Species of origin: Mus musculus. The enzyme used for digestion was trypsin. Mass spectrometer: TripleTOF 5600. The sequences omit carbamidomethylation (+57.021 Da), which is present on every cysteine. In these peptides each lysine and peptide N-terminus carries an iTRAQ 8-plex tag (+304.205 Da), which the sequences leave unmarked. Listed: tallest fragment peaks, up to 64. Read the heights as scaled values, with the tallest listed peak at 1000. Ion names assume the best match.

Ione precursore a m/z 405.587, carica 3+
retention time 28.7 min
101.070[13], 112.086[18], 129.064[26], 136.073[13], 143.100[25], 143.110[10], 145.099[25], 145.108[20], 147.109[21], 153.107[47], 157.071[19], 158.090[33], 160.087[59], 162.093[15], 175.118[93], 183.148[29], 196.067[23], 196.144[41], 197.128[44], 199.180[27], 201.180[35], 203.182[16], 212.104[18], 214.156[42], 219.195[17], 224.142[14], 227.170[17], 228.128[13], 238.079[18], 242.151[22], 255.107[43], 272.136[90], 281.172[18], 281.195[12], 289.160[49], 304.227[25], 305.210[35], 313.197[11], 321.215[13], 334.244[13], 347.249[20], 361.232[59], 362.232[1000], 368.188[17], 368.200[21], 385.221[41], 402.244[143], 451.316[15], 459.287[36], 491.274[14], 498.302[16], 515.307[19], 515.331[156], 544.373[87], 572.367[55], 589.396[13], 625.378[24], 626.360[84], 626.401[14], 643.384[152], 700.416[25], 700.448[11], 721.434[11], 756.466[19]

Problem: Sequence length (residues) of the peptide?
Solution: 8 residues.

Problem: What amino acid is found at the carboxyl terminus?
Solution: It is arginine (R).

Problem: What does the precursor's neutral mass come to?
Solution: It comes to 1213.739 Da, via (m/z − 1.00728) × 3.

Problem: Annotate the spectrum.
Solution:
175.118  y1 +R
289.160  y2 +N
402.244  y3 +L
515.331  y4 +I
643.384  y5 +Q
756.466  y6 +I
362.232  b1 +G
459.287  b2 +P
572.367  b3 +I
700.416  b4 +Q
158.090  y1-17
272.136  y2-17
385.221  y3-17
498.302  y4-17
626.360  y5-17
544.373  a3
101.070  immonium Q
112.086  immonium R-17
305.210  tag ion

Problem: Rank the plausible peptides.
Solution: GPIQILNR
Confidence: 99%

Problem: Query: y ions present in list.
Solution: y1, y2, y3, y4, y5 and y6.

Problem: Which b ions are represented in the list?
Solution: b1, b2, b3 and b4.

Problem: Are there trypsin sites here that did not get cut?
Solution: Count: 0.

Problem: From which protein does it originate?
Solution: DNA-directed RNA polymerase II subunit RPB2 (Polr2b, Q8CFI7), residues 1065 to 1072.